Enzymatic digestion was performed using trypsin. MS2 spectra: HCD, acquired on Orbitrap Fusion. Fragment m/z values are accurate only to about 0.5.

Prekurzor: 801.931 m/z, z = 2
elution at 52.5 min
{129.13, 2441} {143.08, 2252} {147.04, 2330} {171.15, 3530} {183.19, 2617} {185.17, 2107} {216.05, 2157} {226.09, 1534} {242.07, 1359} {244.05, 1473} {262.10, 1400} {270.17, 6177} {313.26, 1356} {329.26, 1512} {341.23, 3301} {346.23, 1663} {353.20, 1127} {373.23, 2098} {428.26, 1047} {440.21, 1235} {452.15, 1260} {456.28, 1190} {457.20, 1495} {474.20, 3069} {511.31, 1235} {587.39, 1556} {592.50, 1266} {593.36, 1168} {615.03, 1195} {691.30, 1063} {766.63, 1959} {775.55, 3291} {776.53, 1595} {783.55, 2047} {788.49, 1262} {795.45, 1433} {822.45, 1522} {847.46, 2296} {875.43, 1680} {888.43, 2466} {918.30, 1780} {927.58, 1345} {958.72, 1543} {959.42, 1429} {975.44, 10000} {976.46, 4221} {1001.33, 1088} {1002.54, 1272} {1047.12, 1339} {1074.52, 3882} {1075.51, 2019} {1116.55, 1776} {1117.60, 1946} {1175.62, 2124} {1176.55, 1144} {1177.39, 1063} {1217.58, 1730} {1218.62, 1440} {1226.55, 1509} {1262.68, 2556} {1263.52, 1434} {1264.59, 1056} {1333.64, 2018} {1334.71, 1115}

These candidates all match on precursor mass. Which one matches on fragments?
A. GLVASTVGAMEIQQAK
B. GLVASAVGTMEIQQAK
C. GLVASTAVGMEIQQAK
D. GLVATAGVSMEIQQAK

Best fit: A

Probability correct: 0.99
Annotation:
| m/z | ion |
|---|---|
| 129.13 | y1-H2O |
| 143.08 | a2 |
| 147.04 | y1 |
| 171.15 | b2 |
| 242.07 | a3 |
| 270.17 | b3 |
| 313.26 | a4 |
| 341.23 | b4 |
| 346.23 | y3 |
| 428.26 | b5 |
| 456.28 | y4-H2O |
| 457.20 | y4-NH3 |
| 474.20 | y4 |
| 511.31 | b6-H2O |
| 587.39 | y5 |
| 847.46 | y7 |
| 975.44 | y9 |
| 976.46 | y9+i |
| 1074.52 | y10 |
| 1075.51 | y10+i |
| 1175.62 | y11 |
| 1176.55 | y11+i |
| 1262.68 | y12 |
| 1263.52 | y12+i |
| 1333.64 | y13 |
| 1334.71 | y13+i |